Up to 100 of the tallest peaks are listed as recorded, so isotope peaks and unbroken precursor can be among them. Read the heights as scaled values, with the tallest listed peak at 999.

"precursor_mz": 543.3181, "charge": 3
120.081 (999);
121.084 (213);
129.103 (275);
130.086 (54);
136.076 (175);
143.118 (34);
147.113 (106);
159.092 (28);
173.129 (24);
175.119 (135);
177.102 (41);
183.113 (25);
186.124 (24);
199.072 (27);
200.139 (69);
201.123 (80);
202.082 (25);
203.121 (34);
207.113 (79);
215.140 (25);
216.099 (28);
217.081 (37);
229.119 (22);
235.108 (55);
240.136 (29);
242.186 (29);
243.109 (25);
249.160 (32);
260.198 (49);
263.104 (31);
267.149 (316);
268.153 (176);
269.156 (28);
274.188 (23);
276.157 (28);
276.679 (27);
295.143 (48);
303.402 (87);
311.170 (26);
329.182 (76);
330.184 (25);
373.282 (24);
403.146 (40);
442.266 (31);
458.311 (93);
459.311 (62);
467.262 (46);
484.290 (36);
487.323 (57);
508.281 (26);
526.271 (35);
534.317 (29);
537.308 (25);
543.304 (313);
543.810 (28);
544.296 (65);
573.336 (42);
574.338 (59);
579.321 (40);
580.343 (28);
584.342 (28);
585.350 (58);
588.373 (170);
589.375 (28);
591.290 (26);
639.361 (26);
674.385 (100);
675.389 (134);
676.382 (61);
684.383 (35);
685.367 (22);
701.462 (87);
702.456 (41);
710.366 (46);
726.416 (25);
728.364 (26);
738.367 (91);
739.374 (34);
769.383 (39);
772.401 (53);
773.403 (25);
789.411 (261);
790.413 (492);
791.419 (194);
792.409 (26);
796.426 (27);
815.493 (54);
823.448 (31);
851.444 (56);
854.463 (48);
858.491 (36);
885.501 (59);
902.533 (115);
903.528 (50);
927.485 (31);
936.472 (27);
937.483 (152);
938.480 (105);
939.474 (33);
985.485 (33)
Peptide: LKQNLESNLTNLIK
Confidence: almost certain
Formula: C71H126N20O23
Calculated mass: 1626.9305 Da
Error: +1.2 ppm
Cleavages seen: 10 of 13
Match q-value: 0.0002
Protein: E3 ubiquitin-protein ligase Midline-1 (MID1, O15344)
Taxon: Homo sapiens
Observed mass: 1626.932 Da
Interpreted peaks: y1-H2O 129.10, y1-NH3 130.09, y1 147.11, b2 242.19, y2 260.20, y3 373.28, b4-NH3 467.26, b4 484.29, y4 487.32, p-H2O+++ 537.31, b5-NH3 580.34, y5 588.37, y5 isotope 589.38, y12-NH3++ 685.37, y6 701.46, b6 726.42, b7-NH3 796.43, y7 815.49, y8-NH3 885.50, y8 902.53, y8 isotope 903.53, b8 927.49

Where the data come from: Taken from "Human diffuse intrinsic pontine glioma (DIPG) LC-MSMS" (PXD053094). The sample was sourced from Homo sapiens. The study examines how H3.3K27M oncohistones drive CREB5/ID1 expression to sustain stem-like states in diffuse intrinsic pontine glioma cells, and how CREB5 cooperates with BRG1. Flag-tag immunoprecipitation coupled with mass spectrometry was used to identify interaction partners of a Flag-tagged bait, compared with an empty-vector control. Digestion: trypsin. Tandem mass spectra were obtained on Q Exactive HF by means of HCD fragmentation.